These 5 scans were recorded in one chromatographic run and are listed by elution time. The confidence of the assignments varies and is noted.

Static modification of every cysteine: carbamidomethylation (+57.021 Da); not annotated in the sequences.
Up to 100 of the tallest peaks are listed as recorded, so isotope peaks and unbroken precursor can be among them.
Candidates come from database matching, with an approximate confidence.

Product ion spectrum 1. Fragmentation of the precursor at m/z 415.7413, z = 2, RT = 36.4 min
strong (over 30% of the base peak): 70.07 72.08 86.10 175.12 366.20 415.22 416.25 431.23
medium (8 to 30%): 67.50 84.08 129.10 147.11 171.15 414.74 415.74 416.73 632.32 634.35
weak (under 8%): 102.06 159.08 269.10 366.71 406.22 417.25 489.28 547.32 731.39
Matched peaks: no assignments
Call: no confident match
Neutral mass: 829.468 Da

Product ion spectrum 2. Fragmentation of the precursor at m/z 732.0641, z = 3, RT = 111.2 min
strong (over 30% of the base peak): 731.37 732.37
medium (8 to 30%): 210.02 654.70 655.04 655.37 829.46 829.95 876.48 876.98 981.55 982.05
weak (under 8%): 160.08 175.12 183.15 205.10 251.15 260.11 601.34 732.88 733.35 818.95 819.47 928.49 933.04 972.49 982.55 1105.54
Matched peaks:
ion	m/z
y1	175.12
a2	205.10
y5	601.34
y17^3+	654.70
y17^3+ 13C	655.04
y17^3+ 13C2	655.37
y14^2+	818.95
y15^2+	876.48
y15^2+ 13C	876.98
y16^2+	933.04
y17^2+	981.55
y17^2+ 13C	982.05
y17^2+ 13C2	982.55
Call: MTPIDAKRPLQLNDQGQLR
Confidence: 0.45
Competing matches: MTPLDAKRPLQLNDQGQLR - 0.45
Neutral mass: 2193.170 Da

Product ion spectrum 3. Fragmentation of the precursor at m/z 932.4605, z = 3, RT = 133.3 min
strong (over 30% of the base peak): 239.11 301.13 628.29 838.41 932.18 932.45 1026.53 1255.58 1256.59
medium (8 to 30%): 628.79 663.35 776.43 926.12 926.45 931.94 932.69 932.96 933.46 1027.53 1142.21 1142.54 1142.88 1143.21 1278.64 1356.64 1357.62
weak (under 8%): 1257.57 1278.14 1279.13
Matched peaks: no assignments
Call: unknown
Neutral mass: 2794.360 Da

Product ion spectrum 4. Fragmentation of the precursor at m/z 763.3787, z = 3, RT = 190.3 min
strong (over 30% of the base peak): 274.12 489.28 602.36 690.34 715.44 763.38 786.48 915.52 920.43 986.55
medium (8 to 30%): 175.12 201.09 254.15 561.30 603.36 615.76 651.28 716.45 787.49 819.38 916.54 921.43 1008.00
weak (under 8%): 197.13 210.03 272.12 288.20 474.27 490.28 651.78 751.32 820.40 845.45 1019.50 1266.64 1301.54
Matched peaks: no assignments
Call: unassigned
Neutral mass: 2287.114 Da

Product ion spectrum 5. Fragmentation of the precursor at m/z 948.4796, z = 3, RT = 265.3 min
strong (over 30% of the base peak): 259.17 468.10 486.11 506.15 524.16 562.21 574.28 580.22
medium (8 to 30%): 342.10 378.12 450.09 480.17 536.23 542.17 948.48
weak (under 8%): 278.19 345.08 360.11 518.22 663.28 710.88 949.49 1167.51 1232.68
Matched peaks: no assignments
Call: no confident match
Neutral mass: 2842.417 Da

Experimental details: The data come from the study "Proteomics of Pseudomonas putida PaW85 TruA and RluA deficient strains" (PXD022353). The sample was taken from Pseudomonas putida KT2440. Recorded for this sample: strain: PaW85 (KT2440 isogenic); material: whole cells; genotype: rluA deletion; medium: M9 glucose + casamino acids; time: mid-log phase. Proteins were cut into peptides with trypsin. The instrument in this experiment was LTQ Orbitrap XL.